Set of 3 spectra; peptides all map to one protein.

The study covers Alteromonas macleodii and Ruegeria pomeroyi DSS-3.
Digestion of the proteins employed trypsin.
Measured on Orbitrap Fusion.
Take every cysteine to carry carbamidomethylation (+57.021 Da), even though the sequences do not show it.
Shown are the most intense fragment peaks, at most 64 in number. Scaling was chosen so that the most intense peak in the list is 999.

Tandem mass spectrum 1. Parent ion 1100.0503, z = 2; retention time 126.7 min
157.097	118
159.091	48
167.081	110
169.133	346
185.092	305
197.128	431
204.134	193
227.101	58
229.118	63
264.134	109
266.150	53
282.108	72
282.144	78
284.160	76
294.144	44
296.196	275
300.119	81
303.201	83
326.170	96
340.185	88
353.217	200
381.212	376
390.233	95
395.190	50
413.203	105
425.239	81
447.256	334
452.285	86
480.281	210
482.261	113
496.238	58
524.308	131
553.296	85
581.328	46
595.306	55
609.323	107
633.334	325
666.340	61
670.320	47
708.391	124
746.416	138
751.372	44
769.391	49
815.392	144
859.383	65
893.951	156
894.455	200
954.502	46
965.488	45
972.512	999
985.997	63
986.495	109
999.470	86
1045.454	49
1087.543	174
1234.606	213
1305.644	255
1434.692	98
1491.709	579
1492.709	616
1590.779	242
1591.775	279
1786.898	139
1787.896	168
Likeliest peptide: LDPSPVVGEAFDPELWGSVGK
P(correct): 0.99
Ion assignments:
int VG	157.10
imm W	159.09
int PS-H2O	167.08
int PV-CO	169.13
int PS	185.09
int PV	197.13
y2	204.13
int PE	227.10
b2	229.12
int PSP-H2O	264.13
int SPV-H2O	266.15
int DPS-H2O	282.11
int PSP	282.14
int SPV	284.16
int PVV	296.20
int DPS	300.12
y3	303.20
b3	326.17
int PEL	340.19
int PVVG	353.22
int PSPV	381.21
y4	390.23
b4-H2O	395.19
b4	413.20
y5	447.26
int PSPVV	480.28
int PVVGE	482.26
int PVVGEA	553.30
a6	581.33
b6	609.32
y6	633.33
int PELWGS	670.32
b7	708.39
y7	746.42
y17++	893.95
b9	894.46
y9-H2O	954.50
b10	965.49
y9	972.51
y19++	986.00
y19++ isotope	986.50
y10	1087.54
y11	1234.61
y12	1305.64
y13	1434.69
y14	1491.71
y14 isotope	1492.71
y15	1590.78
y15 isotope	1591.78
y17	1786.90
y17 isotope	1787.90

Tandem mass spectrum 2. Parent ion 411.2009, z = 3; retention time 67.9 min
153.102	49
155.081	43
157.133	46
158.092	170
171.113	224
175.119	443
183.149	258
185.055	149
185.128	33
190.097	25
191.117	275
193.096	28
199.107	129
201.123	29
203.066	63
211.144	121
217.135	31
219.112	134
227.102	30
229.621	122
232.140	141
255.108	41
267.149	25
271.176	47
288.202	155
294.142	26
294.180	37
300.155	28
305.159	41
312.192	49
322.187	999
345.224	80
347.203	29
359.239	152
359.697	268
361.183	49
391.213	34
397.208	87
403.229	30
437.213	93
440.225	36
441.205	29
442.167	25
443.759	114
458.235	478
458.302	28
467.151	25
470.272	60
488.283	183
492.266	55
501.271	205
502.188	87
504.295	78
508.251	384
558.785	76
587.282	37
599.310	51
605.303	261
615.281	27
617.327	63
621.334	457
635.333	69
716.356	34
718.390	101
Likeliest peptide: DDDRLEEALR
P(correct): 0.99
Ion assignments:
y1-NH3	158.09
y1	175.12
a2	203.07
y2-NH3	271.18
y2	288.20
y3	359.24
y7++	443.76
y4-H2O	470.27
y4	488.28
y8-H2O++	492.27
y8++	501.27
b4	502.19
y9++	558.79
y5-H2O	599.31
y5	617.33
Looks chimeric with: TPLADFR [z=2] - b2 199.11, b3 312.19, y2 322.19, y3 437.21, y4 508.25, y5 621.33, y6 718.39

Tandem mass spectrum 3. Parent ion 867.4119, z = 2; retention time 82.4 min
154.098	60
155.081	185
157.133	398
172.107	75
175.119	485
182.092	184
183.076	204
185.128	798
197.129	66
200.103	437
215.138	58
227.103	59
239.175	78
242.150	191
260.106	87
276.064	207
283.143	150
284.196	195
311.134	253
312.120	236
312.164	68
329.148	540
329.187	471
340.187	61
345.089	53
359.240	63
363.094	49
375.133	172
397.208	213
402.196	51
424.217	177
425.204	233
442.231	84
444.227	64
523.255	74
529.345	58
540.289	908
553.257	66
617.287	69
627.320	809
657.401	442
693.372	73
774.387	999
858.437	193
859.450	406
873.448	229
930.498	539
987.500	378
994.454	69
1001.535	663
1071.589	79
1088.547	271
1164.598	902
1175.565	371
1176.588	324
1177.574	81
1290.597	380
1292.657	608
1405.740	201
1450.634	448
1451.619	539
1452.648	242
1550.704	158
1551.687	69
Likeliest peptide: ALVCDSTNVFSPNPGR
P(correct): 0.90
Ion assignments:
int PG	155.08
a2	157.13
y1	175.12
b2	185.13
int VC	260.11
int CD	276.06
b3	284.20
y3-NH3	312.16
int CDS	363.09
int VCD	375.13
int STNV	402.20
b4	444.23
y5	540.29
y6	627.32
y7	774.39
y8	873.45
y9	987.50
y10	1088.55
y12	1290.60
y13	1450.63

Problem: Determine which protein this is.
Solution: Metallo-beta-lactamase family protein (SPO2760, Q5LPT9, Ruegeria pomeroyi).

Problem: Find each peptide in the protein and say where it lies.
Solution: LDPSPVVGEAFDPELWGSVGK (169-189), ALVCDSTNVFSPNPGR (194-209), DDDRLEEALR (521-530).

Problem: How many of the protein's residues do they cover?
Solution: That is 47 of 555 residues, so 8%.